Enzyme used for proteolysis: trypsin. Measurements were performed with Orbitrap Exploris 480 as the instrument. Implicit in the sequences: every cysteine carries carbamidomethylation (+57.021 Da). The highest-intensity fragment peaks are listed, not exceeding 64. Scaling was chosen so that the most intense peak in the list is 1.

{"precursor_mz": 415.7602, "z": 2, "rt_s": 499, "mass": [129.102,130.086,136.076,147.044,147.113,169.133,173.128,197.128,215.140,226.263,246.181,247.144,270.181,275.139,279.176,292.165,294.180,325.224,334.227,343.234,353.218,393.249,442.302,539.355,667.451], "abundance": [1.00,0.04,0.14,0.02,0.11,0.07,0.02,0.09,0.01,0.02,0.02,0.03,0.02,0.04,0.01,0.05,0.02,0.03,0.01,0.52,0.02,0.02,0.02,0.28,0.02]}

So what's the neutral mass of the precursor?
829.506 Da, calculated as (m/z − 1.00728) × 2.

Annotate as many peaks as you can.
147.113 (y_1), 246.181 (y_2), 343.234 (y_3), 442.302 (y_4), 539.355 (y_5), 270.181 (y_5^2+), 667.451 (y_6), 334.227 (y_6^2+), 292.165 (b_2), 129.102 (y_1-H2O), 130.086 (y_1-NH3), 325.224 (y_3-H2O), 275.139 (b_2-NH3), 169.133 (int PV-CO), 197.128 (int PV), 294.180 (int PVP), 393.249 (int PVPV), 136.076 (Y immonium)

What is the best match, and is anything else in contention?
YKPVPVK
Confidence: very high

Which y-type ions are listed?
y1, y2, y3, y4, y5 and y6.

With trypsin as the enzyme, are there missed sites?
Zero.